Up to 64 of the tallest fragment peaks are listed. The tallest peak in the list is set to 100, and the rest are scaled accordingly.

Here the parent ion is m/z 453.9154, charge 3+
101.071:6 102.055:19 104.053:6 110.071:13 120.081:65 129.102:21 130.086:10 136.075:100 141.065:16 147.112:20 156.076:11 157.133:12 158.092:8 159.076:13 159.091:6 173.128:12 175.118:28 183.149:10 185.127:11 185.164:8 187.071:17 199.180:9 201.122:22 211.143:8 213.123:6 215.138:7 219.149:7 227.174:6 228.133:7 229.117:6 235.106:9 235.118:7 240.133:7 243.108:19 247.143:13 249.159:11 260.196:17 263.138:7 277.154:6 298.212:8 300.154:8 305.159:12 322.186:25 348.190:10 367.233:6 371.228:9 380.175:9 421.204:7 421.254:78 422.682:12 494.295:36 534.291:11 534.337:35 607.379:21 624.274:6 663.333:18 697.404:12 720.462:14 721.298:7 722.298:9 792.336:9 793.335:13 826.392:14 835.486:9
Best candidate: KEIYEYIVFR [confident, 99%]
Modified residues: none
Chemical formula: C66H98N14O17
Calculated monoisotopic mass: 1358.7234 Da
Matched intensity: 49%
Backbone bonds with an ion: 7 of 9
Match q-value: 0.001
Protein match: Protein LSM14 homolog A-like (LOC116304728, A0A6P8ITX6)
Precursor neutral mass: 1358.724 Da
Order not fixed by the main ion series: K1-I3
Fragment assignments:
175.118,y1 +R
322.186,y2 +F
421.254,y3 +V
534.337,y4 +I
697.404,y5 +Y
371.228,b3 +KEI
534.291,b4 +Y
663.333,b5 +E
826.392,b6 +Y
158.092,y1-NH3
305.159,y2-NH3
240.133,b2-H2O
219.149,internal VF-CO
247.143,internal VF
249.159,internal IY-CO
277.154,internal IY
102.055,imm(E)
120.081,imm(F)
136.075,imm(Y)

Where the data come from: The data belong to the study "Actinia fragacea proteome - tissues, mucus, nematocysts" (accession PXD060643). The sample material stems from Actinia fragacea. The sample: extract: SDT buffer protein extract, trypsin digest. Protein cleavage by trypsin. Instrument for these spectra: Q Exactive HF.